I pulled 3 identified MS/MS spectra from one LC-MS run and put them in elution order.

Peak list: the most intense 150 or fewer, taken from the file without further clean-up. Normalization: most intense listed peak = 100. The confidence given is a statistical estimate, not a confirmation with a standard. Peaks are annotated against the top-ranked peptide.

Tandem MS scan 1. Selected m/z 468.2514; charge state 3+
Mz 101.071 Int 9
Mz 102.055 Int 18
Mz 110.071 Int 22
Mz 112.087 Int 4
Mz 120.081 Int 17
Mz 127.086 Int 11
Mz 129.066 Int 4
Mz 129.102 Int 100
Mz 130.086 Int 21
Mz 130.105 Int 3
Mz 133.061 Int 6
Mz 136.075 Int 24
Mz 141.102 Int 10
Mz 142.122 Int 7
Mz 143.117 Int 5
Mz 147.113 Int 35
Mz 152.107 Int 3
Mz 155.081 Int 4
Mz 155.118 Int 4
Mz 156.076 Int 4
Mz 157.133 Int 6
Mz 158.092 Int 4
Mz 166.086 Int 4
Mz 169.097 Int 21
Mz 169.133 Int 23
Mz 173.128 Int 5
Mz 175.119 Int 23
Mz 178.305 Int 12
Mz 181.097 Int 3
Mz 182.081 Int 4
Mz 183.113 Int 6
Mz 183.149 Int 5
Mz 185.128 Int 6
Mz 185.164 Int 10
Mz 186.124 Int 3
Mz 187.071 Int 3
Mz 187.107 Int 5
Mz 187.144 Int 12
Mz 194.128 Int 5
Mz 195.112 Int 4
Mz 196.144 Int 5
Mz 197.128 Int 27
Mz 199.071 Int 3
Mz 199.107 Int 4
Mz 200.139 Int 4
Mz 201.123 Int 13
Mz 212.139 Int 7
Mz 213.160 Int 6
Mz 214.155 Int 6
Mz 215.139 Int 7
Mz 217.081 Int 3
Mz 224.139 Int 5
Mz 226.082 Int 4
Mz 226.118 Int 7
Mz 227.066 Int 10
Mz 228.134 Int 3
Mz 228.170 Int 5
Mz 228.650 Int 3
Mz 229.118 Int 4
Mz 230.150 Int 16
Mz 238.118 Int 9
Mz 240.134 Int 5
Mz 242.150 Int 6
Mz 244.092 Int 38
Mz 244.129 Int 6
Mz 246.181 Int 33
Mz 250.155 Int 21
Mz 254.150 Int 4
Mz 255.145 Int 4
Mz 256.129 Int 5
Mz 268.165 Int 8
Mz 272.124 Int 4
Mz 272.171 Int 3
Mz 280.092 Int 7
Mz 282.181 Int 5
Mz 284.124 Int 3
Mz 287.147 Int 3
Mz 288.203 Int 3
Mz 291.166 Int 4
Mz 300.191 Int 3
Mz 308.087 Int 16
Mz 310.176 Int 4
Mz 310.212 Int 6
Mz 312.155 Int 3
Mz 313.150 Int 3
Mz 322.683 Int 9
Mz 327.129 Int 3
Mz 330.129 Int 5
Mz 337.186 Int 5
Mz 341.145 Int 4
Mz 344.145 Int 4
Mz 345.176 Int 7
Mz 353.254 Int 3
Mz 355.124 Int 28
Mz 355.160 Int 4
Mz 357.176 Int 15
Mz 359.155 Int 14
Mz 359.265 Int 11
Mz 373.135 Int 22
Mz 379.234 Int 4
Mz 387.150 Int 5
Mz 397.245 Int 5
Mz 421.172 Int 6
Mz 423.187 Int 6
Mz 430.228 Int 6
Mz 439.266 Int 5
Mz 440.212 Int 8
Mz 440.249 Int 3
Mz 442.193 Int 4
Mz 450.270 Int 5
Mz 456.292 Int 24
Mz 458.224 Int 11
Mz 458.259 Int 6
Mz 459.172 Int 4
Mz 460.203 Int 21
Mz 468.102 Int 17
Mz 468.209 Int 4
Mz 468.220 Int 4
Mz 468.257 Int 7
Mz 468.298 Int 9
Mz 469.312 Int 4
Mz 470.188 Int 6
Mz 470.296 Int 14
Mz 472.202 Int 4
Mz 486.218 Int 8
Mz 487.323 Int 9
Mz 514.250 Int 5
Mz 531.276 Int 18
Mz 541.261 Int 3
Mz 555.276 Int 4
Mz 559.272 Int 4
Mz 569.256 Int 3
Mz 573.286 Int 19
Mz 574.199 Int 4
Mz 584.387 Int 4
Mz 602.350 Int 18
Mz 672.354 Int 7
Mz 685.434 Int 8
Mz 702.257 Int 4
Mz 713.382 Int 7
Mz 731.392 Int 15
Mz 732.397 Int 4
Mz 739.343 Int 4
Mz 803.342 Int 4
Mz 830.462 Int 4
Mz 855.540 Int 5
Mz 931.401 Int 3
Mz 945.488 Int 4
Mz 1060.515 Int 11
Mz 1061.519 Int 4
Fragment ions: 101.071 Q immonium, 102.055 E immonium, 129.102 y1-H2O, 130.086 y1-NH3, 130.105 y1-H2O isotope, 147.113 y1, 187.144 a2, 197.128 b2-H2O, 215.139 b2, 228.170 y2-H2O, 246.181 y2, 287.147 b5 2+, 330.129 internal-DDV, 344.145 internal-DVE, 345.176 internal-TKD, 355.124 internal-EDQ-H2O, 357.176 internal-DQI, 359.155 internal-KDD, 359.265 y3, 373.135 internal-EDQ, 440.249 b4-H2O, 458.224 internal-KDDV, 458.259 b4, 459.172 internal-DDVE, 460.203 internal-TKDD, 469.312 y4-H2O, 470.296 y4-NH3, 472.202 internal-VEDQ, 486.218 internal-EDQI, 487.323 y4, 555.276 b5-H2O, 573.286 b5, 602.350 y5, 672.354 b6, 713.382 y6-H2O, 731.392 y6, 732.397 y6 isotope, 830.462 y7, 945.488 y8, 1060.515 y9, 1061.519 y9 isotope
Best match: LTKDDVEDQIVK (confidence 99%)
Bond coverage: 10 of 11
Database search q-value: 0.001

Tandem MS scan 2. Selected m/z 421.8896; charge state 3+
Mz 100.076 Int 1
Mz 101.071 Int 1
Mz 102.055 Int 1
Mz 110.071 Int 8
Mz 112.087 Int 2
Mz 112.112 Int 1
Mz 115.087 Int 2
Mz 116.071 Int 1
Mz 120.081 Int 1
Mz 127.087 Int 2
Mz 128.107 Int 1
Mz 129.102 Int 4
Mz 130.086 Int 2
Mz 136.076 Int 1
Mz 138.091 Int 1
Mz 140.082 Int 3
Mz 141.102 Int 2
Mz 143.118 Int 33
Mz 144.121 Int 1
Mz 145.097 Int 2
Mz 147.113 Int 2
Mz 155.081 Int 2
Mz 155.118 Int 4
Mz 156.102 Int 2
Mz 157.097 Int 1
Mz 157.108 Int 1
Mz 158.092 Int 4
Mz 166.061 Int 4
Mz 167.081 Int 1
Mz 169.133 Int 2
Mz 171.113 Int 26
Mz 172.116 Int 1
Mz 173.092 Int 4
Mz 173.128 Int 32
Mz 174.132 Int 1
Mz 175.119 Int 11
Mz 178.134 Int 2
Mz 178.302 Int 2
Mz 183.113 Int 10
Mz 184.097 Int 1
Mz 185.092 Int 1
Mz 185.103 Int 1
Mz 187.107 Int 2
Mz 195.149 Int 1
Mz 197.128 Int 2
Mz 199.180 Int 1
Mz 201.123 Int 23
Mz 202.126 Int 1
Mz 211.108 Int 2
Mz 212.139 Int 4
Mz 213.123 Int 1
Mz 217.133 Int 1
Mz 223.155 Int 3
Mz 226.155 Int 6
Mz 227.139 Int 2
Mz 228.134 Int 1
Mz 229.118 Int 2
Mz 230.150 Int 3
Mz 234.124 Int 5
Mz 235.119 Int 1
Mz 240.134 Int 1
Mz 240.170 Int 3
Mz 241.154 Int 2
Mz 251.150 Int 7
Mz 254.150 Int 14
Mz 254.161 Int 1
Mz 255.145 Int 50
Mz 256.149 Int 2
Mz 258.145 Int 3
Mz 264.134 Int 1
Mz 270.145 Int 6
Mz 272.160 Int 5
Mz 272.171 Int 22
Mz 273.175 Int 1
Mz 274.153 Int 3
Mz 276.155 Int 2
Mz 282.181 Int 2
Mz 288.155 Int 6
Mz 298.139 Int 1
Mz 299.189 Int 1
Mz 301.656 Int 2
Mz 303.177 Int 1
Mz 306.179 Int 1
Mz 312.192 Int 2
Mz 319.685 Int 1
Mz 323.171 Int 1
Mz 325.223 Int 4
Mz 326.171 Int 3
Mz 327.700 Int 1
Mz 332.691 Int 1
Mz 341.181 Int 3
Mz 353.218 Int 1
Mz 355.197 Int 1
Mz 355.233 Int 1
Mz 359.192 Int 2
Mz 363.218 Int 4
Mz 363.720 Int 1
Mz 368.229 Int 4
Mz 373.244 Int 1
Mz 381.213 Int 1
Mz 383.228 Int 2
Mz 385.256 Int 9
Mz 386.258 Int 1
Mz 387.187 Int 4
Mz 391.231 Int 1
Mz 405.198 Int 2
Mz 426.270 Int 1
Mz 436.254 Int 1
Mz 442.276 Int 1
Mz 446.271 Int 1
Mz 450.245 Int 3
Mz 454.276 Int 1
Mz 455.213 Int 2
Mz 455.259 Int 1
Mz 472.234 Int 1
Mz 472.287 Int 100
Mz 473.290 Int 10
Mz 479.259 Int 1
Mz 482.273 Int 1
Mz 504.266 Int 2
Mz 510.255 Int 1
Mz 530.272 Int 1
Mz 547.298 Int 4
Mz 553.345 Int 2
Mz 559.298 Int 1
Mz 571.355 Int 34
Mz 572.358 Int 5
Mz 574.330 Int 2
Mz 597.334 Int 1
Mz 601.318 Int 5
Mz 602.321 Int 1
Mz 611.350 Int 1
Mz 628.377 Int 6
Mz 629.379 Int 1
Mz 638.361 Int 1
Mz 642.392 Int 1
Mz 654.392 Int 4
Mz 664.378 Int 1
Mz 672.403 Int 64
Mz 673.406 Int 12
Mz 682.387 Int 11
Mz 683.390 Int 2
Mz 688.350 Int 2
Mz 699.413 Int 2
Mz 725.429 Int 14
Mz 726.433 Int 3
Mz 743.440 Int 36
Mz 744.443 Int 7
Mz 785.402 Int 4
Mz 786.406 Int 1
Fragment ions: 102.055 E immonium, 110.071 H immonium, 129.102 y1-H2O, 130.086 y1-NH3, 147.113 y1, 201.123 a2, 202.126 a2 isotope, 211.108 b2-H2O, 229.118 b2, 240.134 b4 2+, 258.145 y2-H2O, 276.155 y2, 323.171 b6-H2O 2+, 387.187 y3-H2O, 405.198 y3, 479.259 b4, 504.266 y4, 601.318 y5, 602.321 y5 isotope, 688.350 y6, 785.402 y7, 786.406 y7 isotope
Best match: DLLHPSPVEEK (confidence 90%)
Bond coverage: 8 of 10
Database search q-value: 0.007
Organism: Scylla paramamosain

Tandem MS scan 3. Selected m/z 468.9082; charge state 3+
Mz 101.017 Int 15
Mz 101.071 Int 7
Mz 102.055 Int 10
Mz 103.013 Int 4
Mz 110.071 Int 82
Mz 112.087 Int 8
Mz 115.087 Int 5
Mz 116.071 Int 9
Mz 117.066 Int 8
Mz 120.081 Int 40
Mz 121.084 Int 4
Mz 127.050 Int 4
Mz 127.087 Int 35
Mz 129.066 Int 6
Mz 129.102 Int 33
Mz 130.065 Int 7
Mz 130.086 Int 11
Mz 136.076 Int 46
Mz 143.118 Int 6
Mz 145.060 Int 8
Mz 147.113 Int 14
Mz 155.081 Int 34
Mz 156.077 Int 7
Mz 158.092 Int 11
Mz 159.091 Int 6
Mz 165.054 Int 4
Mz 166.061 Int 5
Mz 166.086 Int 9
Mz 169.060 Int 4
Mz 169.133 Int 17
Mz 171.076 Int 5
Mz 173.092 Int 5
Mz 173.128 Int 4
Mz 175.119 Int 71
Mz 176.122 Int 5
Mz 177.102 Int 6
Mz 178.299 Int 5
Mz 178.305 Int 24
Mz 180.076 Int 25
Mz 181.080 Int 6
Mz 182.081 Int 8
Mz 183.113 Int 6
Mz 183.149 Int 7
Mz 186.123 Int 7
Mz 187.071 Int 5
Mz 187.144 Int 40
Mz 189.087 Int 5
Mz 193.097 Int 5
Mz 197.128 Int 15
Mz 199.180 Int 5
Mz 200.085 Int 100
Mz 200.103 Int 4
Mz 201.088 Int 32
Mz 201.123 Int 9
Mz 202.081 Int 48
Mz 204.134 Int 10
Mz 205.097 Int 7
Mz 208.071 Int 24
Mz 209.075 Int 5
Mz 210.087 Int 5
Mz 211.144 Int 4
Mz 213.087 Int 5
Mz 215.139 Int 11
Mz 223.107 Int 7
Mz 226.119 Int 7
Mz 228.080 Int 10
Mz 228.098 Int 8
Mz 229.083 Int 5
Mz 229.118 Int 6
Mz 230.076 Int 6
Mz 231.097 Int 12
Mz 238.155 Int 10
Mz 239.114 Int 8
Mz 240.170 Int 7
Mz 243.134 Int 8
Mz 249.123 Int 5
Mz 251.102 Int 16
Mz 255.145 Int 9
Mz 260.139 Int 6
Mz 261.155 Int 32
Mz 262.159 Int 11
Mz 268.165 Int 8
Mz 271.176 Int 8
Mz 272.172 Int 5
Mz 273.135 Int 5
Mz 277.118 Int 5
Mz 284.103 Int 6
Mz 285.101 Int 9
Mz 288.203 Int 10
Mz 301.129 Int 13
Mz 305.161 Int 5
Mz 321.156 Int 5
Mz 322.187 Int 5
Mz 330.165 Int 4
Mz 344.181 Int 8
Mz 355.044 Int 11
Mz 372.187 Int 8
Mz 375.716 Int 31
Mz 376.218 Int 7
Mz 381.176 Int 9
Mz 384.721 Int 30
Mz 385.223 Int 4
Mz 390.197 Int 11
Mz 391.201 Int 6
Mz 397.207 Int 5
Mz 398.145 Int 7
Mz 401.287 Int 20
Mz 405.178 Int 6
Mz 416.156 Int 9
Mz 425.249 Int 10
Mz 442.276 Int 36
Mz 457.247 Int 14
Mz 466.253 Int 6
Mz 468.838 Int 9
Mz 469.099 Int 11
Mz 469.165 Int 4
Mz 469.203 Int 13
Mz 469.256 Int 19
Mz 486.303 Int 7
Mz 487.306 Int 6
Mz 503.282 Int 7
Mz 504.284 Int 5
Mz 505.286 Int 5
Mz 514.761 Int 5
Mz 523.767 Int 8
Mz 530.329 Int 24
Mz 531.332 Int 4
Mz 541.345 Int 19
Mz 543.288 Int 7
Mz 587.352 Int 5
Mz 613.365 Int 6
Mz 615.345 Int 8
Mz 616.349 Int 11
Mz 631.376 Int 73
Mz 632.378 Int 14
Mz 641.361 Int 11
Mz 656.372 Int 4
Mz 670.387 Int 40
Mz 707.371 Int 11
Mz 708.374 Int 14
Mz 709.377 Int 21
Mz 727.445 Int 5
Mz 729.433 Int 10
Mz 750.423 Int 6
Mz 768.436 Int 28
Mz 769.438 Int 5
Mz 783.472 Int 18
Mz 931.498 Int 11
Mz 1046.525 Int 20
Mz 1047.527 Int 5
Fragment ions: 102.055 E immonium, 110.071 H immonium, 112.087 R-NH3 immonium, 117.066 a2, 127.050 b2-H2O, 136.076 Y immonium, 145.060 b2, 158.092 y1-NH3, 175.119 y1, 176.122 y1 isotope, 228.098 b3-H2O, 271.176 y2-NH3, 288.203 y2, 330.165 internal-TID, 344.181 internal-TEL, 375.716 y6-H2O 2+, 376.218 y6-H2O 2+ isotope, 384.721 y6 2+, 385.223 y6 2+ isotope, 401.287 y3, 416.156 internal-DYH, 457.247 y7-H2O 2+, 466.253 y7 2+, 514.761 y8-H2O 2+, 523.767 y8 2+, 530.329 y4, 531.332 y4 isotope, 613.365 y5-H2O, 631.376 y5, 632.378 y5 isotope, 750.423 y6-H2O, 768.436 y6, 769.438 y6 isotope, 931.498 y7, 1046.525 y8, 1047.527 y8 isotope
Best match: GSTIDYHTELIR (confidence 99%)
Bond coverage: 9 of 11
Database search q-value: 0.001
Organism: Scylla paramamosain

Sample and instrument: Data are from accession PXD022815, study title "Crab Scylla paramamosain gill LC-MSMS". The sample under study is from Scylla paramamosain. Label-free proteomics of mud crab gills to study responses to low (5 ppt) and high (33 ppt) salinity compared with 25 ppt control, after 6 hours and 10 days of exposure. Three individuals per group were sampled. Proteins were cut into peptides with trypsin. Instrument = Orbitrap Fusion Lumos; fragmentation = HCD.